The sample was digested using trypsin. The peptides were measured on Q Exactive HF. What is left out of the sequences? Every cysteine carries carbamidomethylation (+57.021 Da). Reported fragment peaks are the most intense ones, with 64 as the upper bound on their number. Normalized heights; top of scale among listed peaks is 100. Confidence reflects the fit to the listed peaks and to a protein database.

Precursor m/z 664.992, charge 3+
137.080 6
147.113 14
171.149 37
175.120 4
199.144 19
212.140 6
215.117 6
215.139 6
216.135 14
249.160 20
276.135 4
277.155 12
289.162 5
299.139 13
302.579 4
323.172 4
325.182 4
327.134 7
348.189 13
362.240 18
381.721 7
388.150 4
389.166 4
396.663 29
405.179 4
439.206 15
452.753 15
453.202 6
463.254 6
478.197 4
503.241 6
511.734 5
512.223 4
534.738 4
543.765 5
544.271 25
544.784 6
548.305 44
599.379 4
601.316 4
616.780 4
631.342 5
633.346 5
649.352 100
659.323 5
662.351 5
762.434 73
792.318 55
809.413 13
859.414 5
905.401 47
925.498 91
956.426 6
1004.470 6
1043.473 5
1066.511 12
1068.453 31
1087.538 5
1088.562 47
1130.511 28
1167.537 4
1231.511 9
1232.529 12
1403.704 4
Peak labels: 147.113 (y1 +K), 362.240 (y3 +SK), 548.305 (y5 +GE), 649.352 (y6 +T), 325.182 (y6++), 762.434 (y7 +I), 381.721 (y7++), 925.498 (y8 +Y), 463.254 (y8++), 1088.562 (y9 +Y), 544.784 (y9++), 1403.704 (y12 +SDI), 859.414 (y15++ +EGQ), 276.135 (b2 +M(ox)K), 405.179 (b3 +E), 792.318 (b7), 396.663 (b7++), 905.401 (b8 +I), 453.202 (b8++), 1068.453 (b9 +Y), 534.738 (b9++), 631.342 (y6-H2O), 212.140 (b2-CH4SO), 388.150 (b3-NH3), 1004.470 (b9-CH4SO), 1167.537 (b10-CH4SO), 659.323 (precursor-NH3+++), 215.139 (internal IT), 216.135 (internal SK), 249.160 (internal IY-CO), 277.155 (internal IY), 299.139 (internal YY-CO), 327.134 (internal YY)
Best match: M(ox)KEGQSDIYYITGESKK (prob. 0.99)
Modified residues: oxidation on M1; Calculated mass: 1991.9510 Da; Cleavages seen: 11 of 16; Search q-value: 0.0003; Observed mass: 1991.954 Da; Order taken from the database: M1-K2, G4-Q5, S6-D7, G13-E14, S15-K16